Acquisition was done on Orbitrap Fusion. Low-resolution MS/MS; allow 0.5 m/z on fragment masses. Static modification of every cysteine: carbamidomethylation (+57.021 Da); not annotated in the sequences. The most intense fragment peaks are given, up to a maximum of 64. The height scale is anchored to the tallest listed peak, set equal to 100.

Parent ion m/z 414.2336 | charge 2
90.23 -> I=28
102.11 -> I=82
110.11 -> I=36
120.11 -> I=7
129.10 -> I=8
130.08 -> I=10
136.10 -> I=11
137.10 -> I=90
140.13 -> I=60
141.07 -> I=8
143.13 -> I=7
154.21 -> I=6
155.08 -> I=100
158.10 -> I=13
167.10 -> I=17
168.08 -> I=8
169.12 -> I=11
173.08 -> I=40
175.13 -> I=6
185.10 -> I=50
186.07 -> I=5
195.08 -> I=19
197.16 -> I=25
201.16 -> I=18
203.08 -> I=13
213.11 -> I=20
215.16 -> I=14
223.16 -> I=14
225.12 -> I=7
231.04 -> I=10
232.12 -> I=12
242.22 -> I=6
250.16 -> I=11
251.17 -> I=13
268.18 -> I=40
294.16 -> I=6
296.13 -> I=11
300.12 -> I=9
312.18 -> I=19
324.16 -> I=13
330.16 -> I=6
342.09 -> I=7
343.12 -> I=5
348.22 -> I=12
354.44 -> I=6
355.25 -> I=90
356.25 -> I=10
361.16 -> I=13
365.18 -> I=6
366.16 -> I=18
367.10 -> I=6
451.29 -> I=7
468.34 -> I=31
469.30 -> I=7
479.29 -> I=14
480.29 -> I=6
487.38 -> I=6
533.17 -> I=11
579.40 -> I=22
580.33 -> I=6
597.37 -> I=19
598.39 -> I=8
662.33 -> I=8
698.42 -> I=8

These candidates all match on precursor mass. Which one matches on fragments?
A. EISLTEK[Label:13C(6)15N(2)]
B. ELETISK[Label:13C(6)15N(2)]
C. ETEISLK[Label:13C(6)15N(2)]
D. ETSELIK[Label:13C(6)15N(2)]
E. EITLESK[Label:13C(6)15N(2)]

Answer: C, ETEISLK[Label:13C(6)15N(2)].

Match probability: 0.99
Peak labels: 102.11 a1 | 137.10 y1-H2O | 155.08 y1 | 203.08 a2 | 213.11 b2-H2O | 231.04 b2 | 250.16 y2-H2O | 251.17 y2-NH3 | 268.18 y2 | 342.09 b3-H2O | 355.25 y3 | 356.25 y3 isotope | 451.29 y4-NH3 | 468.34 y4 | 469.30 y4 isotope | 579.40 y5-H2O | 597.37 y5 | 598.39 y5 isotope | 698.42 y6